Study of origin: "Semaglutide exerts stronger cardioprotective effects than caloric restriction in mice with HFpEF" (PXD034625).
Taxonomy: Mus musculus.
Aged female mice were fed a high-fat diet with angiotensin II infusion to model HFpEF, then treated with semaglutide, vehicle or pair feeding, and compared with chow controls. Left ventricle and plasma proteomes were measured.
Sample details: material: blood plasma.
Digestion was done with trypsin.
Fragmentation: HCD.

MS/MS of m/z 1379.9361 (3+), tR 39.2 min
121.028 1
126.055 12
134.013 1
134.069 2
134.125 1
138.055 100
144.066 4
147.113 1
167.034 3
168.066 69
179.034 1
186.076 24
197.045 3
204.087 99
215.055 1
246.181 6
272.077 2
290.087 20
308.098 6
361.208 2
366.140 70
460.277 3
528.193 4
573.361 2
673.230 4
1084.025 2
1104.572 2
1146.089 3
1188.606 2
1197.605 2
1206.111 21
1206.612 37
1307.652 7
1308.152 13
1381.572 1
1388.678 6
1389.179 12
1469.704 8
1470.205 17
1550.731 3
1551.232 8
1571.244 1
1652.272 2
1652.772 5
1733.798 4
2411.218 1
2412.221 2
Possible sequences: {"IN[Glycan:HexNAc4Hex5NeuGc1]VSYTGERPSSNMVIVDVK": "good, 90%"}
Modified residues: an N-glycan of composition HexNAc4Hex5NeuGc1 on N2
Elemental formula: C168H277N31O86S
Theoretical neutral mass: 4136.7976 Da
Precursor error: -2.7 ppm
Backbone bonds with an ion: 5 of 19
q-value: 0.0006
From protein: Pregnancy zone protein (Pzp, Q61838)
Residues the ladder does not order: I1-V15
Annotation: {"ox HexNAc fragment": 138.06, "ox HexNAc fragment": 144.07, "y1": 147.11, "ox HexNAc-2H2O": 168.07, "ox HexNAc-H2O": 186.08, "ox HexNAc": 204.09, "y2": 246.18, "ox NeuGc-H2O": 290.09, "ox NeuGc": 308.10, "y3": 361.21, "ox HexHexNAc": 366.14, "y4": 460.28, "ox Hex2HexNAc": 528.19, "y5": 573.36, "Y0^2": 1104.57, "Y1^2": 1206.11, "Y1^2 isotope": 1206.61, "Y2^2": 1307.65, "Y2^2 isotope": 1308.15, "Y3^2": 1388.68, "Y3^2 isotope": 1389.18, "Y4^2": 1469.70, "Y4^2 isotope": 1470.21, "Y5^2": 1550.73, "Y5^2 isotope": 1551.23, "Y1": 2411.22, "Y1 isotope": 2412.22}